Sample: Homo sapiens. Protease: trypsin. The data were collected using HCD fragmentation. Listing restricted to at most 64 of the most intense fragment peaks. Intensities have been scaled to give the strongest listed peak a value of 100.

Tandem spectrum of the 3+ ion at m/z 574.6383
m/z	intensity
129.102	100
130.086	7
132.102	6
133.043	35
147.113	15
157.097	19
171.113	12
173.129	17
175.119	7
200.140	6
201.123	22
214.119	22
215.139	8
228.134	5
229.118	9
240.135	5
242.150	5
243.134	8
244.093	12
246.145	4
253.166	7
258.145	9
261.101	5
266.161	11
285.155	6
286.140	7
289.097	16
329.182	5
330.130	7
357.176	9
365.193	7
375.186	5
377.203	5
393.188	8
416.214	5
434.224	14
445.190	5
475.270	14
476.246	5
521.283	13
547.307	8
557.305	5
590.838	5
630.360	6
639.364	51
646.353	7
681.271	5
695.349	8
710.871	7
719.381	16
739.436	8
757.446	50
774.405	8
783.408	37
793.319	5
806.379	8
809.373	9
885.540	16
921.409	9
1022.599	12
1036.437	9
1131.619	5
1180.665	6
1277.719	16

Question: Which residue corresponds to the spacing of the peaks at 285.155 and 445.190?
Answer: The peaks are 160.035 apart, matching cysteine (C) with carbamidomethylation with residue mass 160.031.

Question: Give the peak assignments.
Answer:
- 129.102: a1
- 130.086: y1-NH3
- 133.043: immonium C(cam)
- 147.113: y1
- 157.097: b1
- 171.113: internal LG
- 214.119: b2
- 258.145: y2-H2O
- 266.161: internal HK
- 285.155: b3
- 289.097: internal GAC[+57.0215]
- 377.203: y3
- 393.188: internal PSAH
- 416.214: y4-H2O
- 434.224: y4
- 445.190: b4
- 521.283: internal PSAHK
- 547.307: y5
- 590.838: y11^2
- 630.360: y12-H2O^2
- 639.364: y12^2
- 710.871: y13-NH3^2
- 719.381: y13^2
- 739.436: y7-H2O
- 757.446: y7
- 774.405: y15-H2O^2
- 783.408: y15^2
- 885.540: y8
- 1022.599: y9
- 1180.665: y11
- 1277.719: y12

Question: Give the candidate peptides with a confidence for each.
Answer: [+43.0058]-IGAC[+57.0215]PSAHKPLLGTEK
Chance of being right: 0.99
Not ruled out: none

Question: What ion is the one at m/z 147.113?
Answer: The peak at m/z 147.113 is assigned to y1, which represents the last residue (K), charge 1+.

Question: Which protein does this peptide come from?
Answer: Prosaposin (PSAP, P07602), residues 479 to 494.

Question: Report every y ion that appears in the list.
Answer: y1, y3, y4, y5, y7, y8, y9, y11, y12, y13 and y15.